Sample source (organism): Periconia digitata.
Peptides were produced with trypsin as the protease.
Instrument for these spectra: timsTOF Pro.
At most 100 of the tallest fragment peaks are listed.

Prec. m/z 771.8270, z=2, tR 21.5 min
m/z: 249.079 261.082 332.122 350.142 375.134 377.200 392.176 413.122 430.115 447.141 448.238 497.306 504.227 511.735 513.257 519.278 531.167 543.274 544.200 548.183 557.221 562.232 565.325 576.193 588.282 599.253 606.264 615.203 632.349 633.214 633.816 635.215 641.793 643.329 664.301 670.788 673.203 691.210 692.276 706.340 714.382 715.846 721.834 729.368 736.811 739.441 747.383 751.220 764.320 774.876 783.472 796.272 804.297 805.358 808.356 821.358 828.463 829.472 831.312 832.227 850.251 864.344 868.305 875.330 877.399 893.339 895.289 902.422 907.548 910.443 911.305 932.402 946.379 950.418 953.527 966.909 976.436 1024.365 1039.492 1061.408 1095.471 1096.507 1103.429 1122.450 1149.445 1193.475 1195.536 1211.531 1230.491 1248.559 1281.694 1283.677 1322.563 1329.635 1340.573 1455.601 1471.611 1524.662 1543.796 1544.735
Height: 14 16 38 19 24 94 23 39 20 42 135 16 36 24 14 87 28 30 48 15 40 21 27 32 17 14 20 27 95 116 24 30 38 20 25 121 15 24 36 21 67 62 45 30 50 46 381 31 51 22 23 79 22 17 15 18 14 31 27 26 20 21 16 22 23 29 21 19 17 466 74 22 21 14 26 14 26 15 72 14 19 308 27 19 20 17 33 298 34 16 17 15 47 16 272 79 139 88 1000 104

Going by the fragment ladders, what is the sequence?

The precursor's neutral mass is 1541.639 Da, given m/z 771.8270 and charge 2+.

With water plus a proton (19.018) as the starting point, the y ladder from the C-terminus reads:
y? 377.200: +358.182 = a gap (residues unknown)
y? 448.238: +71.038 = A
y? 519.278: +71.040 = A
y? 632.349: +113.071 = L/I
y? 747.383: +115.034 = D
y? 910.443: +163.060 = Y
y? 1039.492: +129.049 = E
y? 1096.507: +57.015 = G
y? 1211.531: +115.024 = D
y? 1340.573: +129.042 = E
y? 1471.611: +131.038 = M
Remaining mass between the last y ion and MH+: 71.04 = A

Start at 1.007 (a proton) and follow the b series from the N-terminus:
b? 332.122: +331.115 = a gap (residues unknown)
b? 633.214: +301.092 = possibly D + W
b? 796.272: +163.058 = Y
b? 911.305: +115.033 = D

Partial sequence: AMEDGEYDLAA[358.182 Da]. Each L may be isoleucine.

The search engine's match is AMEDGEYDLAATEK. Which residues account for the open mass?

TEK accounts for the 358.182 gap (calc. 358.185).
Calculated mass 1541.656 Da; observed 1541.639 Da.

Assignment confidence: 0.99
Peaks accounted for: 332.122 is b3+; 377.200 is y3+; 392.176 is int(YDL); 448.238 is y4+; 511.735 is y9-NH3++; 519.278 is y5+; 606.264 is y11++; 615.203 is b6-H2O+; 632.349 is y6+; 633.214 is b6+; 670.788 is y12++; 729.368 is y7-H2O+; 747.383 is y7+; 796.272 is b7+; 910.443 is y8+; 911.305 is b8+; 1024.365 is b9+; 1039.492 is y9+; 1096.507 is y10+; 1211.531 is y11+; 1322.563 is y12-H2O+; 1340.573 is y12+; 1471.611 is y13+